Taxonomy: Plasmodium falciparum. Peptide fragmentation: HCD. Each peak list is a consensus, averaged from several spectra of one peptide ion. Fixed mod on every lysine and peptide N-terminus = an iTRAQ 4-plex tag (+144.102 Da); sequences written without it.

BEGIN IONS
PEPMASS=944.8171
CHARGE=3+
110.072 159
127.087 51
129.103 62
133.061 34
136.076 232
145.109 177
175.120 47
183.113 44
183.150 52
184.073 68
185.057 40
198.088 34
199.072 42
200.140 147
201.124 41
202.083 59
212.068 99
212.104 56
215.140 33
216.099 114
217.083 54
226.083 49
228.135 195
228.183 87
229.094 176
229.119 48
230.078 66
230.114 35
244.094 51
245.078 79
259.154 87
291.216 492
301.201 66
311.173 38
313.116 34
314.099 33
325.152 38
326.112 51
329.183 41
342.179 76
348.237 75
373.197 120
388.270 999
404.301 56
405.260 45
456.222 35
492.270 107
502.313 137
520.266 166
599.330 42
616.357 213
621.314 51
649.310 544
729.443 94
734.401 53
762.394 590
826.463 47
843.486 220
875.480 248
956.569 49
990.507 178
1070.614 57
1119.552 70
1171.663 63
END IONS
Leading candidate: NNFELIDESNNNLTNININNPK 0.99
Mods: only the fixed ones | Theoretical neutral mass: 2831.4293 Da
Peak labels: 291.216: y(1) | 388.270: y(2) | 502.313: y(3) | 616.357: y(4) | 729.443: y(5) | 843.486: y(6) | 956.569: y(7) | 1070.614: y(8) | 1171.663: y(9) | 259.154: b(1) | 373.197: b(2) | 520.266: b(3) | 649.310: b(4) | 762.394: b(5) | 875.480: b(6) | 990.507: b(7) | 1119.552: b(8) | 599.330: y(4)-NH3 | 826.463: y(6)-NH3 | 492.270: a(3) | 621.314: a(4) | 734.401: a(5) | 184.073: internal-SN-H2O | 198.088: internal-TN-H2O | 199.072: internal-ES-H2O | 200.140: internal-NL-CO | 201.124: internal-ID-CO | 202.083: internal-SN | 212.104: internal-NP | 215.140: internal-LT | 216.099: internal-TN | 217.083: internal-ES | 228.135: internal-NL | 229.094: internal-NN | 229.119: internal-ID | 245.078: internal-DE | 311.173: internal-NLT-H2O | 329.183: internal-NLT | 342.179: internal-NNL | 456.222: internal-NNNL | 145.109: whole tag